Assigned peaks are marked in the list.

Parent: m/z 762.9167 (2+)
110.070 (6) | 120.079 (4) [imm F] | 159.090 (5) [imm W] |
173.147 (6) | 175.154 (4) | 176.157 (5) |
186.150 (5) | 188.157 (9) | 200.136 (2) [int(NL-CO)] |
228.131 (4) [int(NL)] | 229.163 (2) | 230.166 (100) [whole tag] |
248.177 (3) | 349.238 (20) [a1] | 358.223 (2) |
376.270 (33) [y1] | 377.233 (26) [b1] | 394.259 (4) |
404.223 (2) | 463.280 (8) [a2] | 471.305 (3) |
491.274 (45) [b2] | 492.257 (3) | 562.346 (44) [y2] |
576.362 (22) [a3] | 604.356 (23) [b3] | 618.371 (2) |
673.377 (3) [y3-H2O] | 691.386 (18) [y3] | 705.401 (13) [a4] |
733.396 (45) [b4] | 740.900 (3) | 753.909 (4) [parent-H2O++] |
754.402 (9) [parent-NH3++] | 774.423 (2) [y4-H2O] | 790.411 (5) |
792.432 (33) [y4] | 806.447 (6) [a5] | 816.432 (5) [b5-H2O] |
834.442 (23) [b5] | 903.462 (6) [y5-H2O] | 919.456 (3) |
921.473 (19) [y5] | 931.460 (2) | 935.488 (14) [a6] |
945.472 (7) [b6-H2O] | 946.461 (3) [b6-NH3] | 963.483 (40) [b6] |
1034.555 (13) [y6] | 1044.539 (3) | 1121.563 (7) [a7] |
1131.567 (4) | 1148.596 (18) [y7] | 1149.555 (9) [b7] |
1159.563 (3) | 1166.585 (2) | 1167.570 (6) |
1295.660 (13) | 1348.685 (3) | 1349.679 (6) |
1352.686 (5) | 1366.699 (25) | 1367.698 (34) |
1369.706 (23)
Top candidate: (tmt)-FNLETEWK(tmt) (0.99)
PTMs: a TMT 6/10/11-plex tag on the N-terminus and a TMT 6/10/11-plex tag on K8
Formula: C66[13C]8H111N13[15N]2O19
Precursor error: -13.2 ppm
Intensity explained: 76%
Bond coverage: 7 of 7
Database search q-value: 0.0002
Observed mass: 1523.819 Da
Order not fixed by the main ion series: none

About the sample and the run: Material from Mus musculus was analysed. The sample: run type: fraction series; material: striatum; mixed conditions: vehicle + L-dopa and sitagliptin + L-dopa; fraction: fraction 05. Digestion protease: trypsin. Acquisition: HCD on Orbitrap Exploris 240.